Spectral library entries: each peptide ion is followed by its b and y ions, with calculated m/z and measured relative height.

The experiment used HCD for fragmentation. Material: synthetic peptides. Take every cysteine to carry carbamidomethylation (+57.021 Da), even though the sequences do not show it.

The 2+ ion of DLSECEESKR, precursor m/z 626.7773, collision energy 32
175.119	22	y1
229.118	49	b2
303.214	4	y2
316.150	14	b3
390.246	19	y3
404.685	21	y6(2+)
445.193	3	b4
469.206	13	y7(2+)
512.722	100	y8(2+)
519.289	19	y4
569.264	26	y9(2+)
605.224	2	b5
648.331	25	y5
808.362	64	y6
937.404	39	y7
1024.436	99	y8

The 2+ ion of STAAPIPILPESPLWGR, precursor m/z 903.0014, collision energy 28
175.119	1	y1
189.087	2	b2
232.140	4	y2
260.124	22	b3
331.161	30	b4
418.220	1	y3
428.214	20	b5
471.246	2	y8(2+)
527.788	4	y9(2+)
541.298	29	b6
628.357	4	y5
632.856	52	y11(2+)
638.351	2	b7
689.398	2	y12(2+)
715.389	5	y6
737.924	13	y13(2+)
751.435	6	b8
773.443	7	y14(2+)
808.962	1	y15(2+)
844.431	1	y7
864.519	5	b9
941.484	57	y8
1054.568	19	y9
1090.614	1	b11
1167.652	3	y10
1177.646	1	b12
1264.705	100	y11
1377.789	4	y12
1474.842	30	y13
1545.879	1	y14
1573.862	1	b15

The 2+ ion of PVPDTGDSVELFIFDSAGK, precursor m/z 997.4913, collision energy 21
147.113	1	y1
197.128	6	b2
362.203	3	y4
510.256	2	b5
624.299	4	y6
682.304	3	b7
737.383	4	y7
769.336	1	b8
884.451	4	y8
899.431	100	y17(2+)
948.965	4	y18(2+)
1126.578	3	y10
1312.678	3	y12
1370.684	2	b13
1484.727	2	y14
1585.774	2	y15
1797.854	3	y17

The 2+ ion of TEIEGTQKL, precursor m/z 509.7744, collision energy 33
132.102	3	y1
231.098	100	b2
260.197	19	y2
344.182	8	b3
388.255	5	y3
394.729	2	y7(2+)
444.227	1	b8(2+)
473.224	2	b4
489.303	4	y4
530.246	2	b5
546.325	32	y5
631.293	1	b6
675.367	40	y6
759.352	1	b7
788.451	55	y7
917.494	4	y8

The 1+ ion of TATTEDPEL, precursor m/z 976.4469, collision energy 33
173.092	28	b2
261.145	9	y2
274.140	17	b3
358.197	100	y3
375.187	2	b4
473.224	21	y4
504.230	3	b5
619.257	10	b6
716.310	2	b7